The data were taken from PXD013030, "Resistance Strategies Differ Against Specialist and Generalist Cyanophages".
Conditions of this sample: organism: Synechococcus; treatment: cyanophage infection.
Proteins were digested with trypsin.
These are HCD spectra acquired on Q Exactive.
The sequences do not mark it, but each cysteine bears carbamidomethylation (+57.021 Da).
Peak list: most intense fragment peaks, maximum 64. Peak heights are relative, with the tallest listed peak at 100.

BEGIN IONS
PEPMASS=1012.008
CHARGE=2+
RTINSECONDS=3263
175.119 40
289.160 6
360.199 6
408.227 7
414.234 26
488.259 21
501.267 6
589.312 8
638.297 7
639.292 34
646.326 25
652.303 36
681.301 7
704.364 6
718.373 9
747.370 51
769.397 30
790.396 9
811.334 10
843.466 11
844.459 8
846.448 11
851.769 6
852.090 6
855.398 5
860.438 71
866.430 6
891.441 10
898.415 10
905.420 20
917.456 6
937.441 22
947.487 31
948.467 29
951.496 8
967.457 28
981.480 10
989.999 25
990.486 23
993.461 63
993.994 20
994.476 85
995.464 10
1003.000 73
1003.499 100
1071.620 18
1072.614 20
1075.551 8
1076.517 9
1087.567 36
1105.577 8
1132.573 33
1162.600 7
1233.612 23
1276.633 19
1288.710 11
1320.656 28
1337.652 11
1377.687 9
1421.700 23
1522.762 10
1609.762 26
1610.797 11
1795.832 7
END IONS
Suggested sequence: KVGESTTSTGQTVTGTQANR, probability 0.99
Mods: none
Formula: C80H139N27O34
Intensity explained: 51%
Cleavages seen: 17 of 19
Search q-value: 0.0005
Termini: one end was not made by the enzyme
Order taken from the database: K1-V2, G3-E4
Identified fragments: 175.119 [y1]; 289.160 [y2]; 360.199 [y3]; 488.259 [y4]; 589.312 [y5]; 646.326 [y6]; 747.370 [y7]; 846.448 [y8]; 947.487 [y9]; 1075.551 [y10]; 1132.573 [y11]; 1233.612 [y12]; 1320.656 [y13]; 1421.700 [y14]; 1522.762 [y15]; 1609.762 [y16]; 1795.832 [y18]; 898.415 [y18 2+]; 414.234 [b4]; 501.267 [b5]; 790.396 [b8]; 891.441 [b9]; 948.467 [b10]; 1076.517 [b11]; 1276.633 [b13]; 1377.687 [b14]; 652.303 [y13-NH3 2+]; 1003.000 [p-H2O 2+]; 1003.499 [p-NH3 2+]